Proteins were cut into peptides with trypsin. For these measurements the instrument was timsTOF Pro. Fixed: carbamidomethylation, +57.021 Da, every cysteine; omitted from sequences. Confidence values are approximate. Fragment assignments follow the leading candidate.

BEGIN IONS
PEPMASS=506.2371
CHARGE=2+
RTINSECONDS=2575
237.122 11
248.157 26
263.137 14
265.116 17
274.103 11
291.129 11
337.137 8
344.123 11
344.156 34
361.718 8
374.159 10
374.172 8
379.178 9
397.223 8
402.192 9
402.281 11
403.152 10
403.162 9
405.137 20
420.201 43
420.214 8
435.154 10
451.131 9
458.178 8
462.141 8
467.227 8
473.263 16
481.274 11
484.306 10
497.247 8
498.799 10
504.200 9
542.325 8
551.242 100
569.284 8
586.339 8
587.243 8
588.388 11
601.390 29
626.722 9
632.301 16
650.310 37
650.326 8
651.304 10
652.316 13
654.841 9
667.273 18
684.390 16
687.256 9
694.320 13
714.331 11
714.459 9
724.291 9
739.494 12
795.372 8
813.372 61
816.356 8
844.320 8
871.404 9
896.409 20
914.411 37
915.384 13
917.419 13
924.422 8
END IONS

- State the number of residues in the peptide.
  9 residues in total.

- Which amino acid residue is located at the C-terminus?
  That is lysine (K).

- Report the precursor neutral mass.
  1010.460 Da; that is (m/z − 1.00728) times 2.

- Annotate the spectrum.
  - 248.157: y2
- 420.214: y4
- 551.242: y5
- 650.326: y6
- 813.372: y7
- 914.411: y8
- 402.192: y4-H2O
- 632.301: y6-H2O
- 795.372: y7-H2O
- 896.409: y8-H2O
- 344.156: b3-H2O
- 497.247: precursor-H2O^2
- 274.103: int. GDT
- 403.162: int. VMGD
- 405.137: int. MGDT

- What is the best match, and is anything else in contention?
  PTYVMGDTK - confident, 99%

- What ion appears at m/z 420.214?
  m/z 420.214: y4, the last 4 residues (GDTK), charge 1+.